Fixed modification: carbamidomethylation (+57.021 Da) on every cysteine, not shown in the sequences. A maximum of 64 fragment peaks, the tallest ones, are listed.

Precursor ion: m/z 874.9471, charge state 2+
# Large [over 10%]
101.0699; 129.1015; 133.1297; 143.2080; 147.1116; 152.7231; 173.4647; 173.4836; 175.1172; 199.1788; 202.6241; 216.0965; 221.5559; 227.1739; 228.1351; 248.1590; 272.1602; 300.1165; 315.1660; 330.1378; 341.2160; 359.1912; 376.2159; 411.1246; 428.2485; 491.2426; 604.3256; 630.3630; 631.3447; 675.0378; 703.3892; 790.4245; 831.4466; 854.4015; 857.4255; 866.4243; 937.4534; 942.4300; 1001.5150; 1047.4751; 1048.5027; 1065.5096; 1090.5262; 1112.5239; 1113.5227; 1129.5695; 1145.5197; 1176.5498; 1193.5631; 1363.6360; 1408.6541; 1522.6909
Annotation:
101.0699 → immonium Q
129.1015 → y1-H2O+
147.1116 → y1+
199.1788 → a2+
216.0965 → internal SQ
227.1739 → b2+
248.1590 → y2+
315.1660 → internal LNS
330.1378 → internal NSQ
341.2160 → b3+
359.1912 → y3-NH3+
376.2159 → y3+
428.2485 → b4+
491.2426 → y4+
604.3256 → y5+
703.3892 → y6+
790.4245 → y7+
866.4243 → p-NH3++
937.4534 → y8+
942.4300 → b8-NH3+
1001.5150 → y9-CH4SO+
1048.5027 → y9-NH3+
1065.5096 → y9+
1129.5695 → y10-CH4SO+
1176.5498 → y10-NH3+
1193.5631 → y10+
1408.6541 → y12+
1522.6909 → y13+
Likeliest peptide: ILNSQQQM(+15.99)SVLDQTK, probability 99%
Molecular formula: C72H125N21O27S; Theoretical neutral mass: 1747.8774 Da; Precursor error: +1.3 ppm; Intensity explained: 68%; Cleavages seen: 13 of 14; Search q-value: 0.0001; Precursor neutral mass: 1747.880 Da

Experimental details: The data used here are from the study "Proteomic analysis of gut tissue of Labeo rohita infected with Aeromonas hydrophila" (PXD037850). Taxonomy: Labeo rohita. Conditions of this sample: material: intestine tissue; treatment: vehicle (PBS injection); time: 48 hours post infection. Proteolysis was carried out with trypsin. Fragmentation: HCD; instrument: Orbitrap Fusion.